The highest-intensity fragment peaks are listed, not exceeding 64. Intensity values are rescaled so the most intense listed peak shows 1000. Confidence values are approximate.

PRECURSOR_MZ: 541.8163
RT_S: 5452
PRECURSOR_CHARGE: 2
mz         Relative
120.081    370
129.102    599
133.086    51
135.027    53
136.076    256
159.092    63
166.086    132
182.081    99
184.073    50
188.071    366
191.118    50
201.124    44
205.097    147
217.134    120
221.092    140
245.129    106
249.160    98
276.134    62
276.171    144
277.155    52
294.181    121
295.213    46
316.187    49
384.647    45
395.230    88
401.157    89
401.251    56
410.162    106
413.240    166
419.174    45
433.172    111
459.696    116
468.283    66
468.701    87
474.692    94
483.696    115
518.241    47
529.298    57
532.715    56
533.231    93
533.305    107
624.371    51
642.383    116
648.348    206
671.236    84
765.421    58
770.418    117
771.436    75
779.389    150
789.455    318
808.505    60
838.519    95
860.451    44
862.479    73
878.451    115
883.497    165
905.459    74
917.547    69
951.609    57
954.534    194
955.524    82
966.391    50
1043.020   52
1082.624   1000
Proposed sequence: KALESIFKF (prob. 99%)
Molecular formula: C53H83N11O13 | Source protein: Dedicator of cytokinesis protein 1 (DOCK1, Q14185) | Location: 740-748 | Protein's organism: Homo sapiens | Neutral mass: 1081.618 Da | Order not shown by the fragments: E4-S5
Peak labels: {"parent": 1082.624, "imm F": 120.081, "b7": 789.455, "y8": 954.534, "y7": 883.497, "y2-18": 276.171, "y1": 166.086, "y2": 294.181, "y6": 770.418, "b6": 642.383, "parent-17^2": 533.305, "b7^2": 395.230, "b7-18": 771.436, "b8": 917.547, "b5": 529.298, "y2-17": 277.155, "b6-18": 624.371, "b3-18": 295.213}

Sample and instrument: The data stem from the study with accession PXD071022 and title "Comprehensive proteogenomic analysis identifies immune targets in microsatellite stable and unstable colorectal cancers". The sample derives from Homo sapiens. Conditions of this sample: material: primary tumor tissue (colon); clinical group: colorectal adenocarcinoma; extract: HLA class I peptides (W6/32 immunoprecipitation). The experiment did not involve protease digestion of the sample. Instrument for these spectra: Orbitrap Ascend.